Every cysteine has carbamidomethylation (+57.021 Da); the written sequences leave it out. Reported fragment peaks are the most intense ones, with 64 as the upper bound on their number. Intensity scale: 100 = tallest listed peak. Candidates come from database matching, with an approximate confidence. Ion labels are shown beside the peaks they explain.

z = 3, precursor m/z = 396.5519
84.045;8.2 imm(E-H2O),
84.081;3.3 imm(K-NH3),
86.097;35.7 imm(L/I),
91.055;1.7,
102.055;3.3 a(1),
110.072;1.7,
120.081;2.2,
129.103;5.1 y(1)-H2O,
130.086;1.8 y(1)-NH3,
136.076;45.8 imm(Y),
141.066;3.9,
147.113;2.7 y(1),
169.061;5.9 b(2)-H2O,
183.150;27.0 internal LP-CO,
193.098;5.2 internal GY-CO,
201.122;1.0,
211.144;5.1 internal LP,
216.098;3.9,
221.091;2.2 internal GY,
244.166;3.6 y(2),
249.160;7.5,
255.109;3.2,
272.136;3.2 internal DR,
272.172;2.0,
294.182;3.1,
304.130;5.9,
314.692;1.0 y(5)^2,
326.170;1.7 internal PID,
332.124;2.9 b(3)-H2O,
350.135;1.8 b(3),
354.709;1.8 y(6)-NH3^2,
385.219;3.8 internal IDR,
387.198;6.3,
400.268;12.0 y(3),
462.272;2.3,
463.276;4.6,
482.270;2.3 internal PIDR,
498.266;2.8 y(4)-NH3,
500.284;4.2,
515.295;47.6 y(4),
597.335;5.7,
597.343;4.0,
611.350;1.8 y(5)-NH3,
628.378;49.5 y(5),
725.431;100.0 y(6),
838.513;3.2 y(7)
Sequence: EGYLPIDRPK
Confidence in the match: confident
Error: -0.6 ppm | Matched intensity: 86% | Precursor neutral mass: 1186.634 Da

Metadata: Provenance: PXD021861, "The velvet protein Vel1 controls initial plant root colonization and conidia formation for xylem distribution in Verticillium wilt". In terms of species, the sample is from Verticillium dahliae JR2. Sample conditions: strain: JR2; material: mycelium; medium: potato dextrose medium; time: 72 h growth; extract: GFP-Trap affinity pull-down. The protein sample was treated with trypsin for digestion. Spectra from Q Exactive HF. Where isotope peaks gave a fragment's charge, it was converted to its singly charged m/z.